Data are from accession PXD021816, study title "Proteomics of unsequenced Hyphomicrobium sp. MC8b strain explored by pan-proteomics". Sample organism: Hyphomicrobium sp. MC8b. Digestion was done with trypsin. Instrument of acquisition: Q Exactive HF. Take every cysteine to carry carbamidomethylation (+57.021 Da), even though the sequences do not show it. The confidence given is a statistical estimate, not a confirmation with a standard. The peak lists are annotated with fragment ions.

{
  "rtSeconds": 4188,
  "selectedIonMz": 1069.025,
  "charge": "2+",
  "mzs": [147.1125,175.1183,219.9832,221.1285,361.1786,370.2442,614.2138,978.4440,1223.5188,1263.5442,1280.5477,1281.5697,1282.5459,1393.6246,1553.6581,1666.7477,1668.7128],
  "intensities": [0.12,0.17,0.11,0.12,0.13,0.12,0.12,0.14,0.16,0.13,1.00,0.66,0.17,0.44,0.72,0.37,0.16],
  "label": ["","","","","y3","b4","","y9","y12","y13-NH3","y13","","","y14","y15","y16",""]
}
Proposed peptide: KGLATLCIGGGMGVAMCVARD
Probability: 90%
Monoisotopic mass: 2136.0312 Da; Share of listed intensity explained: 66%; Backbone bonds with an ion: 8 of 20; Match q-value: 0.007; Precursor neutral mass: 2136.035 Da; Order not shown by the fragments: K1-A4, G10-M12, G13-V18, A19-D21